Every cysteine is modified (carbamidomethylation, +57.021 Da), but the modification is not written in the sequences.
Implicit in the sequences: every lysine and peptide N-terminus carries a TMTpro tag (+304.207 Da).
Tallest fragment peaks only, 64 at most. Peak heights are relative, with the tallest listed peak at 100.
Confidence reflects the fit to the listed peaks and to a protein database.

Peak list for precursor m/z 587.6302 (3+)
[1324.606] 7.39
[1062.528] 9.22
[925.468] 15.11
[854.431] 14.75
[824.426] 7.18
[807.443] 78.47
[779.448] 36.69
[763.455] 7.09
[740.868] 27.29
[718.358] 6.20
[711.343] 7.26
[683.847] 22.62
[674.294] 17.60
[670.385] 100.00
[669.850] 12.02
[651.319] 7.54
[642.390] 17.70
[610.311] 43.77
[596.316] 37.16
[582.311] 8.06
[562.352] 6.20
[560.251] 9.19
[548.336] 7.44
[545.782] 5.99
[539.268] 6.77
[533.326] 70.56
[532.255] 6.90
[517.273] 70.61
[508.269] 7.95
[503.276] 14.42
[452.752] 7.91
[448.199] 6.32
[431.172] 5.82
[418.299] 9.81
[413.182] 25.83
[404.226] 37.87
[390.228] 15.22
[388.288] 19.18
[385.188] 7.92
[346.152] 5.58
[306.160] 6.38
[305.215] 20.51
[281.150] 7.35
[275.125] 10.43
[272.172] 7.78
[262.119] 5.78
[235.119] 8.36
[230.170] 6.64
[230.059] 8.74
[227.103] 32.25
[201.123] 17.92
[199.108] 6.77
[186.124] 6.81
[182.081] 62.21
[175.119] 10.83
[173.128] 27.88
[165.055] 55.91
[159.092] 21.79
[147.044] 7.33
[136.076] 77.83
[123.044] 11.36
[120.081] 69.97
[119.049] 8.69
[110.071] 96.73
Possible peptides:
1) LDHHPEWFNVY: very strong
Monoisotopic mass: 1759.8643 Da; Matched intensity: 71%; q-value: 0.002; Residues the ladder does not order: none
Fragment ions:
- 670.385: b3
- 110.071: Imm-H
- 807.443: b4
- 136.076: Imm-Y
- 517.273: b6(2+)
- 533.326: b2
- 120.081: Imm-F
- 182.081: y1
- 610.311: b7(2+)
- 404.226: b4(2+)
- 779.448: a4
- 227.103: PE internal
- 740.868: b9(2+)
- 413.182: PEW internal
- 683.847: b8(2+)
- 159.092: Imm-W
- 305.215: intact tag
- 642.390: a3
- 674.294: PEWFN internal
- 275.125: HH internal
- 418.299: b1
- 560.251: PEWF internal
- 235.119: HP internal
- 508.269: b6-H2O(2+)
- 452.752: b5(2+)
- 281.150: y2
- 199.108: PE-CO internal
- 448.199: WFN internal
- 262.119: FN internal

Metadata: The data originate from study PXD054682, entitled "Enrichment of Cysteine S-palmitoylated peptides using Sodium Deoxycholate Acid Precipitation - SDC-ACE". Organisms in this study: Acyrthosiphon pisum and Mus musculus. Sample details: material: tissue membrane protein fraction (pooled TMT mix of six tissues); tmt channels: kidney, heart, brain, liver, brown adipose tissue, white adipose tissue (2 replicates each), tissue mixture; extract: SDC-ACE enriched de-palmitoylated peptides; method: TMTpro labelling, high pH RP fractionation, Orbitrap Exploris 480, HCD; fraction: high pH fraction 04. The digesting enzyme was trypsin. Precursor fragmentation: HCD.